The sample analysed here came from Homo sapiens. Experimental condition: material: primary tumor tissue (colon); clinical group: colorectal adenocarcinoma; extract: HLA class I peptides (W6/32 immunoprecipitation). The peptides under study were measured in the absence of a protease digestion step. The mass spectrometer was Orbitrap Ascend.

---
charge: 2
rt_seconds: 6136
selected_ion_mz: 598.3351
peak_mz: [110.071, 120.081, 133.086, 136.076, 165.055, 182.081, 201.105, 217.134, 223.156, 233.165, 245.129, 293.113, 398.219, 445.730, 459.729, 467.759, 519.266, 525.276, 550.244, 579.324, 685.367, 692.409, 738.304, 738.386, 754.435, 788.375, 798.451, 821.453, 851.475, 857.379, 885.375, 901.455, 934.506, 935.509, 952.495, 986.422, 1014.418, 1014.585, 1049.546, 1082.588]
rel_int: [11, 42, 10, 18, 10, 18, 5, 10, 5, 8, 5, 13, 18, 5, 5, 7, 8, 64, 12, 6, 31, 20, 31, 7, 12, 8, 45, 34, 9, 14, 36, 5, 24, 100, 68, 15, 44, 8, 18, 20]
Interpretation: LFHISRLFY (prob. 99%)
Elemental formula: C60H86N14O12
Theoretical neutral mass: 1194.6550 Da
Precursor error: +0.6 ppm
Matched intensity: 37%
Bond coverage: 5 of 8
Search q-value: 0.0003
Protein: Translocating chain-associated membrane protein 1 (TRAM1, Q15629)
Residues: 232-240
Taxon: Homo sapiens
Residues the ladder does not order: L1-F2, S5-R6, L7-F8
Marked peaks: 110.071 = H immonium, 120.081 = F immonium, 136.076 = Y immonium, 182.081 = y(1), 233.165 = a(2), 398.219 = b(3), 685.367 = y(5), 754.435 = b(6), 798.451 = y(6), 935.509 = y(7), 1014.585 = b(8)
Probably co-isolated: FPMEIRQYL (2+), giving 245.129 = b(2), 579.324 = y(4), 692.409 = y(5), 821.453 = y(6), 952.495 = y(7), 1049.546 = y(8)